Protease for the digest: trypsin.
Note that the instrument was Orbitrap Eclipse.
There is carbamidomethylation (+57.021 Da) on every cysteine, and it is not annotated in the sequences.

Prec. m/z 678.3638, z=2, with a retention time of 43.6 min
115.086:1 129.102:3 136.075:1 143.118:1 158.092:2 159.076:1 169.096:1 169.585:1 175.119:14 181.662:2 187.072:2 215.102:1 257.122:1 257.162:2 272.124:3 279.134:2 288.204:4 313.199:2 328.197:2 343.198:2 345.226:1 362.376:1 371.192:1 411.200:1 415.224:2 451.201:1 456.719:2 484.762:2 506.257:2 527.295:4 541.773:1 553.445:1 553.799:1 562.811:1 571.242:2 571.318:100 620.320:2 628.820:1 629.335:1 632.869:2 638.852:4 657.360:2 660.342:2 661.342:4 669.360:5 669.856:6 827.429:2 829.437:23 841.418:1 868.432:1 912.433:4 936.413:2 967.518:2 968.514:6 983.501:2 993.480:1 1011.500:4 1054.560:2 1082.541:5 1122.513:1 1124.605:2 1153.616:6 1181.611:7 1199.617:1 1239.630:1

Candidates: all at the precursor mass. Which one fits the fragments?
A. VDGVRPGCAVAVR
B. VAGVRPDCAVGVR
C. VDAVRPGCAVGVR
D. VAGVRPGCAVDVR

A
Matched b and y ions per candidate: 17 for A, 6 for B, 8 for C and 7 for D.

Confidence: 99%
Assigned peaks: {"y1-NH3": 158.092, "y1": 175.119, "b2": 215.102, "y2-NH3": 257.162, "b3": 272.124, "int GVR": 313.199, "y3-NH3": 328.197, "a4": 343.198, "y3": 345.226, "b4": 371.192, "y8++": 415.224, "b9++": 456.719, "y9-NH3++": 484.762, "b10++": 506.257, "b5": 527.295, "b11++": 541.773, "y11-NH3++": 562.811, "y11++": 571.318, "y12-NH3++": 620.320, "y12++": 628.820, "prec-H2O++": 669.360, "prec-NH3++": 669.856, "y8": 829.437, "b9": 912.433, "y9-NH3": 968.514, "b10-H2O": 993.480, "b10": 1011.500, "b11": 1082.541, "y11-NH3": 1124.605, "a12": 1153.616, "b12": 1181.611, "y12-NH3": 1239.630}